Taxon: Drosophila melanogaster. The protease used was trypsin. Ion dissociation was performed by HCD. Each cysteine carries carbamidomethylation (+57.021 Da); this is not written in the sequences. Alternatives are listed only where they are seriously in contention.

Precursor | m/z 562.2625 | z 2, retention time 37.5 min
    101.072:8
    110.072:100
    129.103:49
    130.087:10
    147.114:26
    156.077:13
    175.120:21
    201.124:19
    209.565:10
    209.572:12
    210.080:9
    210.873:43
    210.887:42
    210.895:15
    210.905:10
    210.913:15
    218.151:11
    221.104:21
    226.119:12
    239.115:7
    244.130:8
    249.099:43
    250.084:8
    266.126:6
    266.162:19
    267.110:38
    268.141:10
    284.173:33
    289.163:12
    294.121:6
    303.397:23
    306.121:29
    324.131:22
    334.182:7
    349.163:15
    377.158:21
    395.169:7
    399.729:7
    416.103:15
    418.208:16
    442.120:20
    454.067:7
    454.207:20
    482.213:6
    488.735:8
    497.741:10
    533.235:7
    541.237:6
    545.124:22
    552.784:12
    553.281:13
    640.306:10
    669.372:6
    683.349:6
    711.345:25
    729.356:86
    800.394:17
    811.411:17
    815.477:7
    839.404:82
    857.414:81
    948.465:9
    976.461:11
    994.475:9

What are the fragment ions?
175.12 (y1) | 289.16 (y2) | 418.21 (y3) | 533.24 (y4) | 729.36 (y6) | 800.39 (y7) | 857.41 (y8) | 994.48 (y9) | 497.74 (y9^2) | 267.11 (b2) | 324.13 (b3) | 395.17 (b4) | 711.35 (y6-18) | 839.40 (y8-18) | 976.46 (y9-18) | 488.74 (y9-18^2) | 249.10 (b2-18) | 306.12 (b3-18) | 377.16 (b4-18) | 239.12 (a2) | 226.12 (internal-GAP) | 266.13 (internal-HGA) | 110.07 (imm(H))

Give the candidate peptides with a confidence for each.
1. EHGAPVDENR (confidence 99%)

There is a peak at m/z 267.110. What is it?
At m/z 267.110 the ion is b2, which denotes the first 2 residues (EH), charge 1+.

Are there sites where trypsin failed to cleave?
No.

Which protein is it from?
Superoxide dismutase [Cu-Zn] (Sod1, P61851), residues 69 to 78.